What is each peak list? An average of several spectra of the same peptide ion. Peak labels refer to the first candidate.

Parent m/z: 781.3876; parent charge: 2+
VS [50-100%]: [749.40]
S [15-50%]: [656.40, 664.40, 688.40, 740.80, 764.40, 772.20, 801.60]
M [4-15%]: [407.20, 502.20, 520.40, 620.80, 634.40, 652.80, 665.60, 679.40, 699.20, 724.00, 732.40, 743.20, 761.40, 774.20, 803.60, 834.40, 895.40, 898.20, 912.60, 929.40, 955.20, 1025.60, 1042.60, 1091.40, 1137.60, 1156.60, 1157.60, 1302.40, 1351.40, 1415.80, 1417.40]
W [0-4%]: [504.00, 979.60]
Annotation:
  407.20 y3
  520.40 y4
  664.40 y6
  801.60 y7
  929.40 y8
  1042.60 y9
  1157.60 y10
  652.80 y11++
  688.40 y12++
  761.40 b7
  898.20 b8
  955.20 b9
  1302.40 b12
  1415.80 b13
  912.60 y8-NH3
  1025.60 y9-NH3
  679.40 y12-H2O++
  502.20 b5-H2O
  743.20 b7-H2O
  1137.60 b11-H2O
  772.20 precursor-H2O++
  665.60 y6 iso1
Peptide: GEAM(ox)DLQHGSLFLK
Probability correct: 0.99
Modifications: oxidation on M4
Calculated mass: 1560.7606 Da
Protein match: L-lactate dehydrogenase A chain (ldha, Q9PVK5)
Order taken from the database: G1-E2

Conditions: The sample was prepared from Danio rerio. Peptides were fragmented with CID. Fragment m/z values are accurate only to about 0.5.